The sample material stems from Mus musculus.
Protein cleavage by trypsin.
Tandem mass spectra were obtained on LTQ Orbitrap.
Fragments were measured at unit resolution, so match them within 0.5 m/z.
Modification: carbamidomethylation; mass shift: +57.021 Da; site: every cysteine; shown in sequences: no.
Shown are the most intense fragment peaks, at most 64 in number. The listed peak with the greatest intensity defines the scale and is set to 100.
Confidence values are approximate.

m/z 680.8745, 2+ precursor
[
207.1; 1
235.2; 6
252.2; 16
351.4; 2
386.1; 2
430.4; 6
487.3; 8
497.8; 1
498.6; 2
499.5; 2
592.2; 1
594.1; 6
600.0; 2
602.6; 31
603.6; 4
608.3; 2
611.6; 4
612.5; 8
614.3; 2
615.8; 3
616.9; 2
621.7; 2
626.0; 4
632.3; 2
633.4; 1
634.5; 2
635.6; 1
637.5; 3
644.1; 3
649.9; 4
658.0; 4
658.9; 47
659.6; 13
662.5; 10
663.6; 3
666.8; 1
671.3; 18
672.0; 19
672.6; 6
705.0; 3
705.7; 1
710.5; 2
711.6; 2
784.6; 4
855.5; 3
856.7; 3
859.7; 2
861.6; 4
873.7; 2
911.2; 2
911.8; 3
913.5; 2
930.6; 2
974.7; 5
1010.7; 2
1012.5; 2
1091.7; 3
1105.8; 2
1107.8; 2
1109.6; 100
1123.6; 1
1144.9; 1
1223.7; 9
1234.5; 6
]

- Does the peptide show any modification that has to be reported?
  Yes. To be listed: a heavy SILAC label on R12.

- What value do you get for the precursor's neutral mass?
  (m/z − 1.00728) × 2 = 1359.734 Da.

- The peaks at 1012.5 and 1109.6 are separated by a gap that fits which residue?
  Gap: 97.1 | Match: proline (P) | Residue mass: 97.1

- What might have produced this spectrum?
  HNPTSNVLFLGR[+6.0201]
Probability: 0.99

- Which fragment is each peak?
  b2-17 at 235.2, b2 at 252.2, y3 at 351.4, y5 at 611.6, y11^2 at 612.5, parent-18^2 at 672.0, y9 at 1012.5, y10-18 at 1091.7, y10 at 1109.6, y11 at 1223.7

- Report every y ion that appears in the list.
  y3, y5, y9, y10 and y11.

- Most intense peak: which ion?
  The peak at m/z 1109.6 belongs to y10, i.e. the last 10 residues (PTSNVLFLGR), charge 1+.